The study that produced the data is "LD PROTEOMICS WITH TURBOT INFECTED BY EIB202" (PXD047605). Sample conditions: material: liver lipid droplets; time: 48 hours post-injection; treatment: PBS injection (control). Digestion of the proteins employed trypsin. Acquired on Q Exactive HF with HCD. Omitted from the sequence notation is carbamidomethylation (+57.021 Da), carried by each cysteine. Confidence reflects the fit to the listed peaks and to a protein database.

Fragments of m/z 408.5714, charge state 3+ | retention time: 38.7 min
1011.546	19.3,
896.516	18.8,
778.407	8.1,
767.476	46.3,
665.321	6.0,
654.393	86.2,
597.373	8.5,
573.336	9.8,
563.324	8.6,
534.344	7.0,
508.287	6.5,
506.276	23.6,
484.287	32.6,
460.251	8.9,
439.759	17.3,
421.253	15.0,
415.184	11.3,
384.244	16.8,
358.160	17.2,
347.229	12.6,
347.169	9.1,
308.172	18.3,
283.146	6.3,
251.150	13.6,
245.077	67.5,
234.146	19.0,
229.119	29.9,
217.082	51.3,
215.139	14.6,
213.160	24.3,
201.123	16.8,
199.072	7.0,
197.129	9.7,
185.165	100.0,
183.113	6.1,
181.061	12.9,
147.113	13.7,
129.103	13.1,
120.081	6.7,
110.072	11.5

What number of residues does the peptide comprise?
11 residues in total.

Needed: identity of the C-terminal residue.
Residue: lysine (K).

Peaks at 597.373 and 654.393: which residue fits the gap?
Peak-to-peak difference 57.020; matches glycine (G), residue mass 57.021.

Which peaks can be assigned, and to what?
147.113,y1 +K
234.146,y2 +S
347.229,y3 +L
484.287,y4 +H
597.373,y5 +I
654.393,y6 +G
767.476,y7 +L
384.244,y7(2+)
896.516,y8 +E
1011.546,y9 +D
506.276,y9(2+)
213.160,b2 +VL
129.103,y1-H2O
439.759,y8-H2O(2+)
185.165,a2
183.113,LS-H2O internal
201.123,LS internal
217.082,DE-CO internal
229.119,LD internal
245.077,DE internal
251.150,IH internal
308.172,GIH internal
358.160,LDE internal
415.184,DELG internal
421.253,LGIH internal
110.072,imm H

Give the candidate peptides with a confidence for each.
VLDELGIHLSK 99%